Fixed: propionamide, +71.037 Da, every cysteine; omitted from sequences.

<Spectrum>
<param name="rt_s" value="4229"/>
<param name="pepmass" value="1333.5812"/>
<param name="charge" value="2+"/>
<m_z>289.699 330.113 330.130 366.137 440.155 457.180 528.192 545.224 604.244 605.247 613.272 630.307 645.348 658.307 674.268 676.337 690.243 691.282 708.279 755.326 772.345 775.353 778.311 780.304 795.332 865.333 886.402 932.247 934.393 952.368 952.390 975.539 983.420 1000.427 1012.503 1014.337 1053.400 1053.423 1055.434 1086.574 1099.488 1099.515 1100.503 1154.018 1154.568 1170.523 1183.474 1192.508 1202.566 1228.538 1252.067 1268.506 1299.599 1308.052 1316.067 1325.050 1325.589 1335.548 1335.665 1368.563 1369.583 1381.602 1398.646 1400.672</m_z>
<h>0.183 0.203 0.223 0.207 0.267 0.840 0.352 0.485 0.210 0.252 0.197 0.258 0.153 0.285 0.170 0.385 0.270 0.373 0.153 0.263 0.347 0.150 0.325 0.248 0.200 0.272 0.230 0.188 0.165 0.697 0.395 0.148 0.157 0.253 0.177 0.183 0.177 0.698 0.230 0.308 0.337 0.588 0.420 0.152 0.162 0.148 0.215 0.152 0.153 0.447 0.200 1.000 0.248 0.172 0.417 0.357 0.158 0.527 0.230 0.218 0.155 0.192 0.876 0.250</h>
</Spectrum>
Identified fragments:
y_3-NH3	440.155
y_3	457.180
b_5-NH3	528.192
b_5	545.224
y_4	604.244
a_6	630.307
b_6	658.307
y_5	691.282
b_7-NH3	755.326
b_7	772.345
y_6	778.311
y_7	865.333
b_8	886.402
y_8	952.368
b_9-NH3	983.420
b_9	1000.427
y_9	1053.423
b_10	1099.488
b_11	1228.538
y_11	1268.506
b_12	1299.599
precursor-NH3++	1325.050
b_13-NH3	1381.602
b_13	1398.646
Sequences that fit:
* NSVDELNNNVEAVSQTSSSSFQYM[Oxidation]	99%
Modifications: oxidation on M24
Calculated monoisotopic mass: 2665.1450 Da
Share of listed intensity explained: 51%
From protein: Fibrinogen beta chain (FGB, P02675)
Residues: 125-148
Peptide ends: one end was not made by the enzyme

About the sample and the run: Species sampled: Homo sapiens. The sample: material: cerebral cortex; clinical group: chronic traumatic encephalopathy; extract: sarkosyl-insoluble fraction. Protease for the digest: trypsin. For these measurements the instrument was timsTOF Pro.